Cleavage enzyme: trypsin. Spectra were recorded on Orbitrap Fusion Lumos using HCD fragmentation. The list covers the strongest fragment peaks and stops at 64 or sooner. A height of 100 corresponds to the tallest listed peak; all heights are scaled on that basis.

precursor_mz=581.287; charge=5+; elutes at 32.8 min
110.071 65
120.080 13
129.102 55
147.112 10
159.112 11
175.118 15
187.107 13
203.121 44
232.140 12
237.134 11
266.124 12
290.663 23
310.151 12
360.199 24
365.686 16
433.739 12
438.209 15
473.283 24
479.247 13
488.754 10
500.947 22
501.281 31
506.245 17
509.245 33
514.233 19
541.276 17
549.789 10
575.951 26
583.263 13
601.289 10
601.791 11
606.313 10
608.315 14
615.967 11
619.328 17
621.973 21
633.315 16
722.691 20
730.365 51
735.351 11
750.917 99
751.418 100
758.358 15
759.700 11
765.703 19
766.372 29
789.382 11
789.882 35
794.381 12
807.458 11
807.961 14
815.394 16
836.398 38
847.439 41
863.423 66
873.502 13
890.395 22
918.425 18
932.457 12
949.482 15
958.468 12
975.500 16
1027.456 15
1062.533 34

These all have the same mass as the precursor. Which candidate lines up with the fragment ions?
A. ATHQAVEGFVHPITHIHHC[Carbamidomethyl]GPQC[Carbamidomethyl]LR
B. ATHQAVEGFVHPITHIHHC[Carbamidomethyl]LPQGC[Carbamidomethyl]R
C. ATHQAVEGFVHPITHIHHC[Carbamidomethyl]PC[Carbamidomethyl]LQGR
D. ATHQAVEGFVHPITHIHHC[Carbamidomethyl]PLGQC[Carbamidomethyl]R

Option C. Match counts for b and y ions: 16 for A, 16 for B, 20 for C and 17 for D.

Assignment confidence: confident, 99%
Assignments:
ion	m/z
y1	175.118
y2	232.140
y3	360.199
y4	473.283
y5	633.315
y6	730.365
y6++	365.686
y7	890.395
y8	1027.456
y8++	514.233
y12++	758.358
y14++	863.423
y14+++	575.951
y18+++	722.691
y19+++	765.703
b3	310.151
b4	438.209
b5	509.245
b6	608.315
b8	794.381
immonium H	110.071
immonium F	120.080